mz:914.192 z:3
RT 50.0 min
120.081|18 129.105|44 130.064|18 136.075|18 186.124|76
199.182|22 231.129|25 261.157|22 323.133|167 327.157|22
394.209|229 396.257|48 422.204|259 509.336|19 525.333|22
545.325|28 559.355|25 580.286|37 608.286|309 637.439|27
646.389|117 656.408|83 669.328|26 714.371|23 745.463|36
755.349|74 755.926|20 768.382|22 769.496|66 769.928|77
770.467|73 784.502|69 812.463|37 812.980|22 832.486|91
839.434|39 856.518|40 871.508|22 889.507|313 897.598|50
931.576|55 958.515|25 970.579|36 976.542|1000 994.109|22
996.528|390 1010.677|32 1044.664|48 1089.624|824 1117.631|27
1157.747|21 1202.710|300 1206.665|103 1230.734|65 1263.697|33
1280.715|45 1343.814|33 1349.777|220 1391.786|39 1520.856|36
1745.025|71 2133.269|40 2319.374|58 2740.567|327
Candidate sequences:
1) (-17.03)-QPNVWFKIPLGKFIISGSVTSGILR	almost certain, 98%
Mods: cyclisation to pyroglutamate on the N-terminus | Molecular formula: C131H206N32O32 | Calculated mass: 2739.5476 Da | Bonds covered: 15 of 24 | Species: Cucumis melo
Ion assignments:
646.389 → y6
745.463 → y7
832.486 → y8
889.507 → y9
976.542 → y10
1089.624 → y11
545.325 → y11^2
1202.710 → y12
1349.777 → y13
1745.025 → y17
2133.269 → y20
2319.374 → y21
323.133 → b3
422.204 → b4
608.286 → b5
755.349 → b6
996.528 → b8
1206.665 → b10
1263.697 → b11
1391.786 → b12
769.928 → b13^2
871.508 → y9-H2O
958.515 → y10-H2O
1520.856 → b13-H2O
394.209 → a4
580.286 → a5
2740.567 → p
186.124 → internal-GK
261.157 → internal-FI
656.408 → internal-PLGKFI
120.081 → imm(F)

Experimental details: Sample: Cucumis melo var. momordica. Phloem sap EVs purified, processed by automated SP3 on carboxylate magnetic beads, trypsin digested; nanoLC C18 60 min gradient on TripleTOF 6600plus, data-dependent acquisition. Recorded for this sample: material: phloem sap extracellular vesicles. The digesting enzyme was trypsin. Instrument for these spectra: TripleTOF 5600.